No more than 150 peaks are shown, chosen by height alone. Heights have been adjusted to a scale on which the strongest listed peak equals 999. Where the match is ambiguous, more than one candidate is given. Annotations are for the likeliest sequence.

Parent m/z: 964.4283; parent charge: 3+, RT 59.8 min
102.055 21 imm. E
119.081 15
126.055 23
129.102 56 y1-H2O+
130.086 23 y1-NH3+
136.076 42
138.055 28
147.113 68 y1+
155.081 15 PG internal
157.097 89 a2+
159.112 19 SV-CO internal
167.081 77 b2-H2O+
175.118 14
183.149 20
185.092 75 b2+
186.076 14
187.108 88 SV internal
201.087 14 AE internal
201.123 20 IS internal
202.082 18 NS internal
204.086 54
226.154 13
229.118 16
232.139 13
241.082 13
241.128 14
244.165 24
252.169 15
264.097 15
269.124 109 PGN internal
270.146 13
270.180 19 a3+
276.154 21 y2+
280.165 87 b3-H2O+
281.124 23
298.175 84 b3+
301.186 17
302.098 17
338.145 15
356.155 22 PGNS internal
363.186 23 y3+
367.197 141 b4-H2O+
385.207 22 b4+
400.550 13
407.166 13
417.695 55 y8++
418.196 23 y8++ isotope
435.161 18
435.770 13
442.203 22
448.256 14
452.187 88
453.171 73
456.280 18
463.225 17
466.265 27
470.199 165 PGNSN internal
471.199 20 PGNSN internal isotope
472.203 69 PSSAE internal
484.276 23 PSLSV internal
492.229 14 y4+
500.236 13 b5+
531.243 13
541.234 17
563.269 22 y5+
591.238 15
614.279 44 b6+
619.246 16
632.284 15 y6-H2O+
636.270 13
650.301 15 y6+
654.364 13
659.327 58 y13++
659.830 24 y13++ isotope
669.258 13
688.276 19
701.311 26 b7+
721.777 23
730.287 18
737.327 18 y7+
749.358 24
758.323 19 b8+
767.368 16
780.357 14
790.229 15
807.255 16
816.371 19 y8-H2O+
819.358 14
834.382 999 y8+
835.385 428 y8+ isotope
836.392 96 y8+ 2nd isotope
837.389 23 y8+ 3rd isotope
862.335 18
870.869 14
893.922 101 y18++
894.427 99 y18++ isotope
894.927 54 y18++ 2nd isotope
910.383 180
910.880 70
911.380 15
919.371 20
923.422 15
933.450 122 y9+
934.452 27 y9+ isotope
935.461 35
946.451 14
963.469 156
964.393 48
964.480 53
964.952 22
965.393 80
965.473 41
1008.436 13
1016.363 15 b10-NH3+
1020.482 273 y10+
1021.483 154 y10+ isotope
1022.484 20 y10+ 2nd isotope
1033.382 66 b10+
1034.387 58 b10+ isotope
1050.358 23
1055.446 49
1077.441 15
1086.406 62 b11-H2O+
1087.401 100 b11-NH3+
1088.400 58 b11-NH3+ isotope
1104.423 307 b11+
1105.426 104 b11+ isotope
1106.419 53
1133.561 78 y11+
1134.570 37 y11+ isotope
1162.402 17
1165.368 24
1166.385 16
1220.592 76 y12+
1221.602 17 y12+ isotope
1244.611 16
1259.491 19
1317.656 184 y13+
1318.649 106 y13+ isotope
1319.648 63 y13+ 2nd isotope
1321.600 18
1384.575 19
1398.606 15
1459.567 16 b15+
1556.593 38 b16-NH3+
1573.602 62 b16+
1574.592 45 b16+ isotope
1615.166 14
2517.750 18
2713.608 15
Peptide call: SPISDNSGC[Carbamidomethyl]DAPGNSNPSLSVPSSAESEK selected as M+1
Confidence: 90%
Modifications: carbamidomethylation on C9
Theoretical neutral mass: 2889.2570 Da
Backbone bonds with an ion: 23 of 28
Source protein: Protein SCAF11 (SCAF11, Q99590)
Protein's organism: Homo sapiens
Measured neutral mass: 2890.263 Da (M+1 peak)
Residues whose order the peaks leave open: S1-P2, C9-D10, P12-S15

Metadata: Material from Homo sapiens was analysed. Conditions of this sample: method: strong cation exchange fractionation; extract: strong cation exchange peptide fraction; fraction: SCX fraction 2. Proteins were subjected to digestion with trypsin. Dissociation method: HCD.